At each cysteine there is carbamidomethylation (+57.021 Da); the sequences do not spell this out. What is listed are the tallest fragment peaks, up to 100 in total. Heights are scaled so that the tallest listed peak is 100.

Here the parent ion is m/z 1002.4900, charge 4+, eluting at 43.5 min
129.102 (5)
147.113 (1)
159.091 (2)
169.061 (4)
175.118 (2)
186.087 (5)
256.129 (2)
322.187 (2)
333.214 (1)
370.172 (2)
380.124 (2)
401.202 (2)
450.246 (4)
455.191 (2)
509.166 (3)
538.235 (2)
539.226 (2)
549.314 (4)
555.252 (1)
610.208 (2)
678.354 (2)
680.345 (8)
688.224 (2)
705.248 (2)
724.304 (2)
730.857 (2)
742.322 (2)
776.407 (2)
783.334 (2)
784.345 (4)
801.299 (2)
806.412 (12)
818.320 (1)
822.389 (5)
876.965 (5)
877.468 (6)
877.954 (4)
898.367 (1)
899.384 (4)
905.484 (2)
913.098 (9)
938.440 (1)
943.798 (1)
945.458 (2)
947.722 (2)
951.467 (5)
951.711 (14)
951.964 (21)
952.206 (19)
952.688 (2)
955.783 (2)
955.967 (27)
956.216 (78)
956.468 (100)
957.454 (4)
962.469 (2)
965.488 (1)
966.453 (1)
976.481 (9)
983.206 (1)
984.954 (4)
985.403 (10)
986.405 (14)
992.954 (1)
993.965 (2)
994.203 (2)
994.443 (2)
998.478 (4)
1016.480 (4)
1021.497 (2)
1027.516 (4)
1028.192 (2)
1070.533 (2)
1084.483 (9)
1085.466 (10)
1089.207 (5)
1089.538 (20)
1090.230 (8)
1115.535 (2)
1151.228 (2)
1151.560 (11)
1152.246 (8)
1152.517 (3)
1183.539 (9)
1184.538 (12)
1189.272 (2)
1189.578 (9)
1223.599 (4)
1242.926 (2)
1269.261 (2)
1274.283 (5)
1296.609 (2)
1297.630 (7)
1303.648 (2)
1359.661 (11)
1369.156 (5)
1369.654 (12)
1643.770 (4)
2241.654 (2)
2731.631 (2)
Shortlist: {"ANPGTNWGETLKPGPQQNWASKPQDNNVSNWGGAASVK isolated at M+1": "more likely than not, 75%", "other": "less likely, 25%"}
Measured neutral mass: 4005.931 Da (M+1 peak)
Fragment annotation:
- 129.102: y1-H2O
- 147.113: y1
- 159.091: immonium W
- 169.061: b2-NH3
- 186.087: b2
- 256.129: internal PGT
- 333.214: y3
- 370.172: internal NPGT
- 401.202: internal GETL
- 455.191: internal PQDN
- 555.252: b6
- 724.304: b7-NH3
- 822.389: y16^2
- 913.098: y26^3
- 955.967: y36^4
- 956.216: y36^4 M+1
- 956.468: y19-H2O^2
- 965.488: y19^2
- 976.481: y10
- 1089.207: y31^3
- 1089.538: y31^3 M+1
- 1115.535: y21^2
- 1151.228: y32^3
- 1151.560: y32^3 M+1
- 1189.578: y12
- 1274.283: y36^3
- 1303.648: y13
- 1369.156: y26^2
- 1369.654: y26^2 M+1
- 1643.770: y16

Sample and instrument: The sample analysed here came from Homo sapiens. Digest: trypsin. The data were collected using HCD fragmentation.